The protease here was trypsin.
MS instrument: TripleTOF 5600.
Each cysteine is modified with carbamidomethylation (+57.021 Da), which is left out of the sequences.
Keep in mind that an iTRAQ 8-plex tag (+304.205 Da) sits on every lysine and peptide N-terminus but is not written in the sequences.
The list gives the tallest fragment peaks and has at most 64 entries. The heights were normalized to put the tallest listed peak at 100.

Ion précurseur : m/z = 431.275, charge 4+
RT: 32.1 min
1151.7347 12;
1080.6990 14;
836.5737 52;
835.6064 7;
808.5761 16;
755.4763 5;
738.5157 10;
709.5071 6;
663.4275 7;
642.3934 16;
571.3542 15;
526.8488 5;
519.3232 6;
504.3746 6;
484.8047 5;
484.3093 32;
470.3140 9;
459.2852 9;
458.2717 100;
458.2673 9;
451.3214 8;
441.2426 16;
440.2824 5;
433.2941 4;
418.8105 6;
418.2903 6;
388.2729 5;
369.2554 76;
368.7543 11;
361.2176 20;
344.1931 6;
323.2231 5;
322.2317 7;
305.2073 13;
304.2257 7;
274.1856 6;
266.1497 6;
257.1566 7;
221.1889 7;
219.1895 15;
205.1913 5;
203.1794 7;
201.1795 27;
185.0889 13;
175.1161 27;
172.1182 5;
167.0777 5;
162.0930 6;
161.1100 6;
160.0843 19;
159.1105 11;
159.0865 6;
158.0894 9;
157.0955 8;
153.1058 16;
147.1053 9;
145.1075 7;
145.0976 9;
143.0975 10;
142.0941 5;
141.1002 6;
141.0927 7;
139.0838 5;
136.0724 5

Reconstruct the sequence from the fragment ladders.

The precursor has m/z 431.275 and charge 4+, which gives a neutral mass of 1721.071 Da.

Here is the y series, read from the C-terminus and starting from water plus a proton (19.018):
y1 175.1161: +156.0983 = R
y2 274.1856: +99.0695 = V
y3 361.2176: +87.0320 = S
y4 458.2717: +97.0541 = P
y5 571.3542: +113.0825 = L/I
y6 642.3934: +71.0392 = A
y7 755.4763: +113.0829 = L/I
Subtract the last y ion from the whole peptide (MH+): 966.60 = a gap (residues unknown)

The b series is read from the N-terminus and starts from a proton (1.007):
b2 836.5737: +835.5664 = a gap that may be K(+304.21) + V, after taking off the terminal +304.21 (this step gives no order)
b4 1080.6990: +244.1253 = a gap that may be F + P, or L/I + M (this step gives no order)
b5 1151.7347: +71.0357 = A

Across the two ladders, b 836.5737 to the complement of y 755.4763: 131.04 = M

Reading, N- to C-terminus: [835.5664 Da]MLALPSVR (unresolved stretches are given as masses). Leu and Ile weigh the same, so both are written L.

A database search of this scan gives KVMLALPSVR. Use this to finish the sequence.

835.5664: [iTRAQ8plex]-K[iTRAQ8plex]V, 835.574 by calculation
The whole peptide comes to 1721.085 Da, against 1721.071 measured.

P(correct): 99%
Labelled peaks:
m/z 157.0955: internal-PS-CO
m/z 158.0894: y1-NH3
m/z 175.1161: y1
m/z 185.0889: internal-PS
m/z 257.1566: y2-NH3
m/z 274.1856: y2
m/z 344.1931: y3-NH3
m/z 361.2176: y3
m/z 369.2554: b1++
m/z 441.2426: y4-NH3
m/z 458.2717: y4
m/z 484.3093: b3++
m/z 571.3542: y5
m/z 642.3934: y6
m/z 709.5071: a1
m/z 755.4763: y7
m/z 808.5761: a2
m/z 836.5737: b2
m/z 1080.6990: b4
m/z 1151.7347: b5